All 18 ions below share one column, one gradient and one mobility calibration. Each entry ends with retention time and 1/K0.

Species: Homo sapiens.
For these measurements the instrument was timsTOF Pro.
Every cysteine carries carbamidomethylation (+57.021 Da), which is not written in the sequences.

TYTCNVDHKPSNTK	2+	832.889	13.2	1.061
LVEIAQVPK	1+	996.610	44.7	1.143
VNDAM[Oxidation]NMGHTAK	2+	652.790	8.0	0.984
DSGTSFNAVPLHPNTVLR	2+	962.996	61.2	1.153
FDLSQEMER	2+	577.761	49.2	0.896
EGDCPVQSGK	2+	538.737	10.3	0.836
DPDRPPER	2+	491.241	8.4	0.815
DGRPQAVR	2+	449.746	1.0	0.809
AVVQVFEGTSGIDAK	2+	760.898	56.6	1.008
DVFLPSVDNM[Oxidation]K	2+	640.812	55.2	0.935
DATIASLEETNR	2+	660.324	44.0	0.946
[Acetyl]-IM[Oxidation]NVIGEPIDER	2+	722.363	67.2	0.995
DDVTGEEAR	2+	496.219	16.4	0.830
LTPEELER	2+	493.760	32.7	0.834
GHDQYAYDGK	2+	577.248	9.6	0.894
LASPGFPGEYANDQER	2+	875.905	48.4	1.063
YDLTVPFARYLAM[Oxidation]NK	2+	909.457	35.2	1.122
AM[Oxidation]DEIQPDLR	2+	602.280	36.3	0.918